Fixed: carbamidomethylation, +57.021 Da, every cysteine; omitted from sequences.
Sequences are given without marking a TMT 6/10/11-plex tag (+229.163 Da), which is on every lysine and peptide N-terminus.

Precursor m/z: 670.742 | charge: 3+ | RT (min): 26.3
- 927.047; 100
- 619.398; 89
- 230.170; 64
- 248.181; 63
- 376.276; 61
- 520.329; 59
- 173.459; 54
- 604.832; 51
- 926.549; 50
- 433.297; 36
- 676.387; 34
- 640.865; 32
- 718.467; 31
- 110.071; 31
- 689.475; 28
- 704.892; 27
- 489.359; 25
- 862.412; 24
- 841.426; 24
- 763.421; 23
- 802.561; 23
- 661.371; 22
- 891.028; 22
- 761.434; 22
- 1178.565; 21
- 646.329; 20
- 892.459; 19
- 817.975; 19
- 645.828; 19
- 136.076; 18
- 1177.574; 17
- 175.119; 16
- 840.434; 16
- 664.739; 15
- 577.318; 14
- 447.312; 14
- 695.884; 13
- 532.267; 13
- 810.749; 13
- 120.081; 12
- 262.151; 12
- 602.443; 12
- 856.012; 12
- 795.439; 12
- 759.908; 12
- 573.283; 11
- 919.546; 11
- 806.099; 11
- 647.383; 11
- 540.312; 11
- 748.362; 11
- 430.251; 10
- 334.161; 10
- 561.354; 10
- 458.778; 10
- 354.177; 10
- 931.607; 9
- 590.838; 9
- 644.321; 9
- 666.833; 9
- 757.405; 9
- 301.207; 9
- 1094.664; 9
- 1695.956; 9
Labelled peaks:
376.276 → y(1)+
489.359 → y(2)+
602.443 → y(3)+
689.475 → y(4)+
802.561 → y(5)+
931.607 → y(6)+
1094.664 → y(7)+
301.207 → b(1)+
430.251 → b(2)+
458.778 → b(4)++
540.312 → b(5)++
604.832 → b(6)++
661.371 → b(7)++
704.892 → b(8)++
761.434 → b(9)++
817.975 → b(10)++
695.884 → b(8)-H2O++
664.739 → parent-H2O+++
136.076 → imm(Y)
230.170 → tag ion
Interpretation: AEEKYEISLLK
Probability correct: 99%
Modified residues: only the fixed ones
Monoisotopic mass: 2009.2017 Da
Share of listed intensity explained: 30%
Backbone bonds with an ion: 9 of 10
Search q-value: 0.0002
Protein: Translin-associated factor X-interacting protein 1 (TSNAXIP1, Q2TAA8)
Taxon: Homo sapiens
Neutral mass: 2009.204 Da
Residues the ladder does not order: E3-K4

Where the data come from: The sample under study is from Homo sapiens. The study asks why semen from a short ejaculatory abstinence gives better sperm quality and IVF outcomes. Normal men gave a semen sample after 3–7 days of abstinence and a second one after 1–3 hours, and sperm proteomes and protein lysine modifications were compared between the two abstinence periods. Recorded for this sample: material: sperm from semen; clinical group: normal. Protein cleavage by trypsin. Acquisition details: instrument Orbitrap Fusion, fragmentation HCD.